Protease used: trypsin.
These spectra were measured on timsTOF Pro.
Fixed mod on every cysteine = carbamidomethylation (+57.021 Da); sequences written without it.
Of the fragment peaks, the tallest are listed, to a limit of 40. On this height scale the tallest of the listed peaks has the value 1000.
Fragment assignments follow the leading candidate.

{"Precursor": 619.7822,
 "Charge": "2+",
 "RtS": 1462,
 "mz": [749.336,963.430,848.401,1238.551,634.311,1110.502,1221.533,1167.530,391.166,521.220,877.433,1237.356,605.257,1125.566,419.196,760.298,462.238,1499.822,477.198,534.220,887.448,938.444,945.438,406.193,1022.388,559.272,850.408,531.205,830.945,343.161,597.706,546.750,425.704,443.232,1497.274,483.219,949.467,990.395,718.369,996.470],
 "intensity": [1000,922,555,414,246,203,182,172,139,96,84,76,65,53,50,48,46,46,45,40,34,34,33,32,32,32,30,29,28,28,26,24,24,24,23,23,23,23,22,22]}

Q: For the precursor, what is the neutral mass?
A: (m/z − 1.00728) × 2 = 1237.550 Da.

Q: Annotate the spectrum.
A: 406.193: y4, 521.220: y5, 634.311: y6, 749.336: y7, 848.401: y8, 963.430: y9, 1110.502: y10, 1167.530: y11, 391.166: b4, 605.257: b6, 546.750: y10-H2O^2, 419.196: GFDV internal, 477.198: FDVD internal

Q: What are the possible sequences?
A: AGFDVDIDDSGK (high, 99%)

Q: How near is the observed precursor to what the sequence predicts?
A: Compared with the calculated m/z (619.7804), the error amounts to +2.9 ppm.

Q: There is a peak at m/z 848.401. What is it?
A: The peak at m/z 848.401 is the ion y8, which here means the last 8 residues (VDIDDSGK), charge 1+.

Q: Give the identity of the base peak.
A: The ion at m/z 749.336 is y7, corresponding to the last 7 residues (DIDDSGK), charge 1+.

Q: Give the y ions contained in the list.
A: y4, y5, y6, y7, y8, y9, y10 and y11.